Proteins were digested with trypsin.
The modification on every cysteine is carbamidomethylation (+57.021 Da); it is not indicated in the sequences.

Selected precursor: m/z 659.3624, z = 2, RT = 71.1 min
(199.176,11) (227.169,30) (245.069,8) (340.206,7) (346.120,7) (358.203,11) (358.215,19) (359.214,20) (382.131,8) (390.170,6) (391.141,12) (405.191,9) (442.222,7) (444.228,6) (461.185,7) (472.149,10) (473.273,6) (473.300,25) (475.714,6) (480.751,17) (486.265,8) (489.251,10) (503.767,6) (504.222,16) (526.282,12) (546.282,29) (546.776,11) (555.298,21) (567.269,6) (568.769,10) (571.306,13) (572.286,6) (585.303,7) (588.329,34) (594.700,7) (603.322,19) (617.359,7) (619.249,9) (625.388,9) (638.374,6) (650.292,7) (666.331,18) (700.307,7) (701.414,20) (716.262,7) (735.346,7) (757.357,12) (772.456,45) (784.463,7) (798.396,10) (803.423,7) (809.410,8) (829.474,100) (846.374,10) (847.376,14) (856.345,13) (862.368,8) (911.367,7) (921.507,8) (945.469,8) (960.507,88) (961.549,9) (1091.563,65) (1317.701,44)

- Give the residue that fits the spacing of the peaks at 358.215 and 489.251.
  Peak-to-peak difference 131.036; matches methionine (M), residue mass 131.040.

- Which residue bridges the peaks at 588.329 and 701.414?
  The difference is 113.085, which corresponds to leucine or isoleucine (L/I), residue mass 113.084.

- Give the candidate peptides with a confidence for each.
  IIMMGALDNLVK
Confidence: near certain
Other possibilities: n/a

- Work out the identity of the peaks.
  199.176 -> a2+; 340.206 -> b3-H2O+; 358.215 -> b3+; 391.141 -> MMGA internal; 473.300 -> y4+; 480.751 -> y9++; 489.251 -> b4+; 546.282 -> b5+; 571.306 -> y5-NH3+; 588.329 -> y5+; 701.414 -> y6+; 772.456 -> y7+; 829.474 -> y8+; 960.507 -> y9+; 1091.563 -> y10+

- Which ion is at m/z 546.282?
  The peak at m/z 546.282 comes from b5+, that is, the first 5 residues (IIMMG), charge 1+.